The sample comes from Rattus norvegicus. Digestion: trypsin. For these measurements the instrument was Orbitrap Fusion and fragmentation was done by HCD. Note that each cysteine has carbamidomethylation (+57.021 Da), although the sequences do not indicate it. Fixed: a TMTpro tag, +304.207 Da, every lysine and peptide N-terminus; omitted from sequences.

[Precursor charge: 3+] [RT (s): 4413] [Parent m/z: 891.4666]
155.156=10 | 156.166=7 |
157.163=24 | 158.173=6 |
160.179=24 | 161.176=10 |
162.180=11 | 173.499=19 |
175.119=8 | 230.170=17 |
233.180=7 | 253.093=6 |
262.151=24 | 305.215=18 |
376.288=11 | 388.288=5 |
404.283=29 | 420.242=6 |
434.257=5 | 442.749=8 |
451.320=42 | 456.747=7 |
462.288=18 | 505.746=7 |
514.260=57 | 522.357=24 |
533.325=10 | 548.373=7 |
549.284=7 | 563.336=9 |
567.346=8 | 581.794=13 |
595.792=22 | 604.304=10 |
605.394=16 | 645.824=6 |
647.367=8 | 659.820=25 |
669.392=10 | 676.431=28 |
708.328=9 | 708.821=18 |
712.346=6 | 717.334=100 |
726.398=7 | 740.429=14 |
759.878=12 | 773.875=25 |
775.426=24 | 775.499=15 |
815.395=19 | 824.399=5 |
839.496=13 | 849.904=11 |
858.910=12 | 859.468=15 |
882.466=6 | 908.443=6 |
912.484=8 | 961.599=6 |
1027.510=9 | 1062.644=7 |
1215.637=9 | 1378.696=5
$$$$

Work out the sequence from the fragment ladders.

Neutral precursor mass: 2671.378 Da, from m/z 891.4666 at charge 3+.

y ladder, read from the C-terminal end, beginning with water plus a proton (19.018):
y1 451.320: +432.302 = K(+304.21)
y2 522.357: +71.037 = A
y3 669.392: +147.035 = M(+15.99)
y4 740.429: +71.037 = A
y5 839.496: +99.067 = V
Interval from the last y ion to the full peptide (MH+): 1832.89 = an unresolved gap

Beginning at a proton (1.007), read the b ions from the N-terminus:
b1 404.283: +403.276 = V with the terminal +304.21
b2 533.325: +129.042 = E
b3 647.367: +114.042 = N
b4 775.426: +128.059 = Q
b5 912.484: +137.058 = H
b6 1027.510: +115.026 = D

b 1027.510 plus y 839.496 differs from the neutral mass plus two protons by 806.39 = an unresolved gap

Partial sequence: VENQHD<806.39>VAM(+15.99)AK.

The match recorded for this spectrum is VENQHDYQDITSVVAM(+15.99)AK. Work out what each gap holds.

YQDITSV accounts for the 806.39 gap (calc. 806.381).
Peptide mass: 2671.377 Da (calculated).

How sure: high, 99%
Peak annotations:
ion	m/z
y1	451.320
y2	522.357
y3	669.392
y4	740.429
y5	839.496
b1	404.283
b2	533.325
b3	647.367
b4	775.426
b5	912.484
b5^2	456.747
b6	1027.510
b6^2	514.260
b7^2	595.792
b8^2	659.820
b9^2	717.334
b10^2	773.875
b11^2	824.399
y3-CH4SO	605.394
y4-CH4SO	676.431
y5-CH4SO	775.499
y7-CH4SO	961.599
y8-CH4SO	1062.644
b6-NH3^2	505.746
b9-H2O^2	708.328
b9-NH3^2	708.821
b11-H2O^2	815.395
b12-H2O^2	858.910
b13-H2O^2	908.443
a1	376.288
int HD	253.093
tag ion	305.215